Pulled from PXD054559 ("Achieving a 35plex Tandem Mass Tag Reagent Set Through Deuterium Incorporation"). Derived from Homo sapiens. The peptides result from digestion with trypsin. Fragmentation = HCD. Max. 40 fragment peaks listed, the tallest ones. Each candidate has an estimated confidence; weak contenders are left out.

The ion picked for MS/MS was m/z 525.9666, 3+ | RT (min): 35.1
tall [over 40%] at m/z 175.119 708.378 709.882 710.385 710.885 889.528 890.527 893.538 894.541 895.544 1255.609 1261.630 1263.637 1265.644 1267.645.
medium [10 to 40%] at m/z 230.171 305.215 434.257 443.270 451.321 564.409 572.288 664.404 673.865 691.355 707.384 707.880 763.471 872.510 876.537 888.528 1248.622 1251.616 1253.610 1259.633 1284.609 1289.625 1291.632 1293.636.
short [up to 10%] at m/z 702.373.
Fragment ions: 451.321 is y1, 564.409 is y2, 443.270 is y5++, 434.257 is b1, 691.355 is b3, 305.215 is whole tag
Candidate: [TMTpro]-EQEVAELK[TMTpro], carrying a sodium ion in place of a proton (+21.982 Da) at an undetermined site
Confidence: less likely, 35%
Neutral mass: 1574.878 Da